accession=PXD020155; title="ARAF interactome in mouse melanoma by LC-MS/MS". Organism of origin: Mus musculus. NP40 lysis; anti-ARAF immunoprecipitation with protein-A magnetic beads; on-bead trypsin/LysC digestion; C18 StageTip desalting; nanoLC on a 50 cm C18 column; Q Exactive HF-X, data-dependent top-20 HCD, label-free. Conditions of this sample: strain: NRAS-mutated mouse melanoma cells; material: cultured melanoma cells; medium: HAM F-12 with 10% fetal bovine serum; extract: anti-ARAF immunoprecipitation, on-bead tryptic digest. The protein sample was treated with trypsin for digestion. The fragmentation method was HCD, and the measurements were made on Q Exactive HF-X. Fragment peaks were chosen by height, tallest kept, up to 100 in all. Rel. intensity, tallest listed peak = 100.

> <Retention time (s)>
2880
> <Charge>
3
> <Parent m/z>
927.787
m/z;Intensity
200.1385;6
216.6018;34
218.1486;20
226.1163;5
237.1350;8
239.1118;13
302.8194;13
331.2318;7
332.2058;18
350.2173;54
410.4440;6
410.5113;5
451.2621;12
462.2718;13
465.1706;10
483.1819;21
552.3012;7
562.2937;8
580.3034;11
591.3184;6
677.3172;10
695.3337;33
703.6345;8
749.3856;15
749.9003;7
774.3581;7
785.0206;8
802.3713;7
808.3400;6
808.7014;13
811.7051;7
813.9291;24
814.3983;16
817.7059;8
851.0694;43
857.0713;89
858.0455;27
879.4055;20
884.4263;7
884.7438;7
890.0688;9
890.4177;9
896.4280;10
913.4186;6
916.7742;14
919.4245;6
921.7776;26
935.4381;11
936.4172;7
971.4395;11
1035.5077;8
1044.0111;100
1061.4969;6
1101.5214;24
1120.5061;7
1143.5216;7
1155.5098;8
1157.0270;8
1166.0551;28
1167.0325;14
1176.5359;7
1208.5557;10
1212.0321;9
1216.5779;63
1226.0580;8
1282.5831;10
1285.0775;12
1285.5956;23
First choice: LVHTEDPFTDEHKERQEVEMLAK, probability 99%
Mods: none
Elemental formula: C120H189N33O41S
Monoisotopic mass: 2780.3439 Da
Share of listed intensity explained: 62%
Bonds covered: 12 of 22
Precursor neutral mass: 2780.339 Da
What each peak is: 218.1486 y2; 331.2318 y3; 462.2718 y4; 591.3184 y5; 552.3012 y9^2; 749.3856 y12^2; 813.9291 y13^2; 1044.0111 y17^2; 1101.5214 y18^2; 1166.0551 y19^2; 1216.5779 y20^2; 1285.0775 y21^2; 857.0713 y21^3; 350.2173 b3; 451.2621 b4; 580.3034 b5; 695.3337 b6; 1155.5098 b10; 1226.0580 b20^2; 1282.5831 b21^2; 200.1385 y2-H2O; 913.4186 y15-NH3^2; 1035.5077 y17-NH3^2; 1157.0270 y19-H2O^2; 332.2058 b3-H2O; 562.2937 b5-H2O; 677.3172 b6-H2O; 774.3581 b7-H2O; 921.7776 precursor-H2O^3; 237.1350 internal-VH; 239.1118 internal-HT; 483.1819 internal-HTED